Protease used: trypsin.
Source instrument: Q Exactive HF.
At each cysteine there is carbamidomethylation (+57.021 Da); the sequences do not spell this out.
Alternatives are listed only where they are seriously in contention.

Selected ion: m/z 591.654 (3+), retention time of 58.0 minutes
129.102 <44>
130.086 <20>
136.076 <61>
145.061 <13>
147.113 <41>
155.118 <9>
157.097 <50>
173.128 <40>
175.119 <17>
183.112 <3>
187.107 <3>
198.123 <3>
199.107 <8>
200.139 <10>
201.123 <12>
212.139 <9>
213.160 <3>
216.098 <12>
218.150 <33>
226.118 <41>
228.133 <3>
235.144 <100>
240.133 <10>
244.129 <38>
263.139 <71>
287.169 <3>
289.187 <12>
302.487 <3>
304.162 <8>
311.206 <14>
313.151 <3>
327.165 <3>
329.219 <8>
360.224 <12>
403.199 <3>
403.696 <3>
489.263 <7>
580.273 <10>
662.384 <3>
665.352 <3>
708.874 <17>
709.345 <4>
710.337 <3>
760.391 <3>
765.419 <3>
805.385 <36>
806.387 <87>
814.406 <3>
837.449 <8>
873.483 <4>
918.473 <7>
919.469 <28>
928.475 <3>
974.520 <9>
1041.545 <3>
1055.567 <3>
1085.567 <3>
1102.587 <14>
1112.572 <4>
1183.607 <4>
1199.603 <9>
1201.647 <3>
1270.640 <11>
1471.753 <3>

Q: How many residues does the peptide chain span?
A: Its length is 18 residues.

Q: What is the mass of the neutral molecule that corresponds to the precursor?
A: 1771.940 Da, the result of (m/z minus 1.00728) times 3.

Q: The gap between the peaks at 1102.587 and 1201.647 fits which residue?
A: The residue mass of valine (V) is 99.068, which matches the gap of 99.060.

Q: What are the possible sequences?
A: VGSLSGAVQTLRDEAAAK
ID confidence: 99%

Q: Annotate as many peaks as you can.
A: {"129.102": "a2", "130.086": "y1-NH3", "147.113": "y1", "157.097": "b2", "200.139": "y2-H2O", "201.123": "y2-NH3", "216.098": "internal SGA", "218.150": "y2", "226.118": "b3-H2O", "228.133": "internal GAV", "244.129": "b3", "289.187": "y3", "360.224": "y4", "489.263": "y5", "665.352": "y13 2+", "708.874": "y14 2+", "760.391": "y7", "765.419": "y15 2+", "837.449": "y17 2+", "873.483": "y8", "974.520": "y9", "1085.567": "y10-NH3", "1102.587": "y10", "1201.647": "y11"}

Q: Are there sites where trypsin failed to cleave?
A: 1 skipped, after R12.

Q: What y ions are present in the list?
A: y1, y2, y3, y4, y5, y7, y8, y9, y10, y11, y13, y14, y15 and y17.